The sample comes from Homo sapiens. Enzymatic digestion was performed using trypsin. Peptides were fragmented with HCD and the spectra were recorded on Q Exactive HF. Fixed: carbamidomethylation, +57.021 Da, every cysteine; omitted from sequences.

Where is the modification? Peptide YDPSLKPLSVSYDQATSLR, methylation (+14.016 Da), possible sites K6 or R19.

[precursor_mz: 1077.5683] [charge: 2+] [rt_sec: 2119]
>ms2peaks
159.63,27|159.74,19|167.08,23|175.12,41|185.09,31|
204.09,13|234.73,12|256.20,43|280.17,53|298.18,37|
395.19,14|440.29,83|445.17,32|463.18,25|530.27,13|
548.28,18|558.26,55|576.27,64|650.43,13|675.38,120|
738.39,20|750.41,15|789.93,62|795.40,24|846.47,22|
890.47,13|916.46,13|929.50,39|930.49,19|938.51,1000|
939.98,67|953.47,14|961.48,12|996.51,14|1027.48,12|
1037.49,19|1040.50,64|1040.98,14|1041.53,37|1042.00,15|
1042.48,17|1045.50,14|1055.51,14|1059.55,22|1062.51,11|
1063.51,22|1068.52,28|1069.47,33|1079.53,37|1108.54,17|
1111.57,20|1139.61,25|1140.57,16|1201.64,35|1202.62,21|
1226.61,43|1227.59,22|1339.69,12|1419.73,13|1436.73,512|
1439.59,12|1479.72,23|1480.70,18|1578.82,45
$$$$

The observation of y6 at 675.38, y9 at 1040.50 and y13 at 1436.73 is consistent with K6 and inconsistent with R19. The modified residue is K6: YDPSLK(me)PLSVSYDQATSLR.

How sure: 0.90
Marked peaks: 167.08: internal PS-H2O; 175.12: y1; 185.09: internal PS; 256.20: internal LK(me); 280.17: internal PSL-H2O; 298.18: internal PSL; 440.29: internal PSLK(me); 445.17: b4-H2O; 463.18: b4; 558.26: b5-H2O; 576.27: b5; 650.43: internal PSLK(me)PL; 675.38: y6; 789.93: y14²⁺; 795.40: b14-H2O²⁺; 846.47: y15²⁺; 929.50: y17-H2O²⁺; 938.51: y17²⁺; 953.47: y8; 1040.50: y9; 1201.64: b11; 1226.61: y11; 1339.69: y12; 1419.73: y13-NH3; 1436.73: y13; 1479.72: b13; 1578.82: y14